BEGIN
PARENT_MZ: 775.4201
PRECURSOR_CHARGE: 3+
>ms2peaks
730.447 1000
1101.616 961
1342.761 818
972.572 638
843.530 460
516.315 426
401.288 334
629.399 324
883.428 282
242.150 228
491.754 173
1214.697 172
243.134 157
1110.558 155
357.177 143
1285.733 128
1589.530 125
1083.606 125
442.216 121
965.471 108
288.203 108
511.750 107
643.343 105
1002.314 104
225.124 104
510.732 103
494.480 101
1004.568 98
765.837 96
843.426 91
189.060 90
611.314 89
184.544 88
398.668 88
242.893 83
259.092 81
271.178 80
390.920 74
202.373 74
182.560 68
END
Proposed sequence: IQDINANNVGALEELTLDILR
Match probability: 0.99
Formula: C100H170N28O35
Calculated mass: 2323.2383 Da
Mass error: +0.1 ppm
Bond coverage: 14 of 20
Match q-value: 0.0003
From protein: Coatomer subunit beta (SEC26, P41810)
Position in protein: 308-328
Ion assignments: 225.124 = b2-NH3, 242.150 = b2, 243.134 = int LE, 259.092 = int EE, 271.178 = y2-NH3, 288.203 = y2, 357.177 = b3, 401.288 = y3, 516.315 = y4, 629.399 = y5, 730.447 = y6, 843.530 = y7, 883.428 = b8, 965.471 = b9-NH3, 972.572 = y8, 1083.606 = y9-H2O, 1101.616 = y9, 1110.558 = b11, 1214.697 = y10, 1285.733 = y11, 1342.761 = y12

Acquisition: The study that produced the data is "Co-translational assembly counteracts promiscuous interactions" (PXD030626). Species of origin: Saccharomyces cerevisiae. Sample details: material: affinity pull-down eluate. Enzymatic digestion was performed using trypsin. Instrument for these spectra: Orbitrap Fusion Lumos. The peak lists were processed by MaxQuant, which moves fragments of known charge to their 1+ m/z.